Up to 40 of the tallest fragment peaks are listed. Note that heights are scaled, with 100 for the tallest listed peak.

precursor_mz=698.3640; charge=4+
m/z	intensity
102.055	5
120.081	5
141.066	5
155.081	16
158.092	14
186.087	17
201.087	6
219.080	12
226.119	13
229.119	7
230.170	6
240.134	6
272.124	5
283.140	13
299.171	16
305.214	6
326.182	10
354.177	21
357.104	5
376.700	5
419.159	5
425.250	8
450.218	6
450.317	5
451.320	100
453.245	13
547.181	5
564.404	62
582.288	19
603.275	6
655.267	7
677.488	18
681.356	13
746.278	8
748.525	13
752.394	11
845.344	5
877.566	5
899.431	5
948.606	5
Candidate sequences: {"NAIDDGC[+57.0215]VVPGAGAVEVAM[+15.9949]AEALIK[+304.2071]": "85%", "something unlisted": "15%"}
PTMs: carbamidomethylation on C7, oxidation on M19 and a TMTpro tag on K25
Calculated mass: 2789.4264 Da
Backbone bonds with an ion: 10 of 24
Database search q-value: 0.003
Source protein: T-complex protein 1 subunit zeta (CCT6A, P40227)
Protein positions: 400-424
Species: Homo sapiens
Precursor neutral mass: 2789.427 Da
Stretches of unproven order: N1-A2, D4-C7, V9-M19
Fragment annotation: y1 (451.32), y2 (564.40), internal PGAGA (354.18), y3 (677.49), b2 (186.09), b3 (299.17), internal PG (155.08), a2 (158.09), internal PGAGAV (453.25), internal PGA (226.12), y4 (748.53), internal PGAG (283.14), internal AM[+15.9949] (219.08), b7 (746.28), internal ID (229.12), tag ion (305.21), internal AE (201.09), y5 (877.57), Imm-E (102.06), internal AM[+15.9949]AE (419.16), y6 (948.61), internal AEA (272.12), b8 (845.34)

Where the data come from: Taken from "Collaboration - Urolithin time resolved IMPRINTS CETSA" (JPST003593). In terms of species, the sample is from Homo sapiens. Sample conditions: strain: HEK293; material: cells; fraction: 2. Protease: trypsin. Acquisition: HCD on Q Exactive.